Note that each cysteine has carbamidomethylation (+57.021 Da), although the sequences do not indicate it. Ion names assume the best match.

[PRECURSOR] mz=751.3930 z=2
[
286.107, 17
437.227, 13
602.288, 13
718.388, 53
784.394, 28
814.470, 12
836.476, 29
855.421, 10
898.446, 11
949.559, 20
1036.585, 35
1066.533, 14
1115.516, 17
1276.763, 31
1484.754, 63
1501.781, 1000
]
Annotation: y6 = 718.388, b7 = 784.394, b8 +A = 855.421, b10 +ME = 1115.516, prec = 1501.781
Proposed sequence: RENIVGDAMEVLR
Confidence: good
Modified residues: none
Theoretical neutral mass: 1500.7719 Da
Intensity explained: 81%
Bonds covered: 3 of 12
Observed mass: 1500.771 Da
Residues the ladder does not order: R1-D7, M9-E10, V11-R13

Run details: In terms of species, the sample is from Homo sapiens. For digestion, trypsin was used. Mass spectrometer used: timsTOF Pro. These are deconvoluted peaks, so an ion of higher charge, the precursor included, can appear at its 1+ m/z.